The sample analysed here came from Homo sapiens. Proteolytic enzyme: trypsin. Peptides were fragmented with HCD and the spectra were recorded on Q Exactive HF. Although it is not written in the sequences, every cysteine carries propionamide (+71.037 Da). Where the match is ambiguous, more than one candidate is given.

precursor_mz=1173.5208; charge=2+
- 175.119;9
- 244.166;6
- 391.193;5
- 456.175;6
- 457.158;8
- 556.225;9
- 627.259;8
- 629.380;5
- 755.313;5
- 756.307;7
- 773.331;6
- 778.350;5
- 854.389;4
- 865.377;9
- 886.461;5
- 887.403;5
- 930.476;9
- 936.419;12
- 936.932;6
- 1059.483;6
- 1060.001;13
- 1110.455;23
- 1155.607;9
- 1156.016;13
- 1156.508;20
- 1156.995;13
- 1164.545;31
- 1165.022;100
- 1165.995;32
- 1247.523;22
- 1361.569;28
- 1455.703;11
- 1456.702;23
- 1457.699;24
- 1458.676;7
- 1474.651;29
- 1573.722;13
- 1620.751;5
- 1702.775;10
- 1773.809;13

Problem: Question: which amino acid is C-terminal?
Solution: Arginine, symbol R.

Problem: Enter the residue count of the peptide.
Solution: Residues: 20.

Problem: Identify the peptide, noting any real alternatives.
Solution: QTEDVAEVLNHCASSNWSER
Match confidence: very strong, 99%

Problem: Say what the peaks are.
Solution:
175.12	y1
391.19	y3
456.18	b4-H2O
457.16	b4-NH3
556.23	b5-NH3
627.26	b6-NH3
755.31	b7-H2O
756.31	b7-NH3
773.33	b7
778.35	y6
854.39	b8-H2O
865.38	y7
887.40	y15++
936.42	y8
936.93	y16++
1110.46	y9
1165.02	precursor-NH3++
1247.52	y10
1361.57	y11
1474.65	y12
1573.72	y13
1702.78	y14
1773.81	y15

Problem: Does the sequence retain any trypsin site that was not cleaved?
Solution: No, none.

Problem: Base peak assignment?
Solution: The ion precursor-NH3++ gives the peak at m/z 1165.022; it corresponds to the whole peptide after loss of ammonia.

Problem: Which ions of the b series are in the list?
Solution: b7.

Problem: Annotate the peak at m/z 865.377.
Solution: m/z 865.377 is labelled y7, which refers to the last 7 residues (SSNWSER), charge 1+.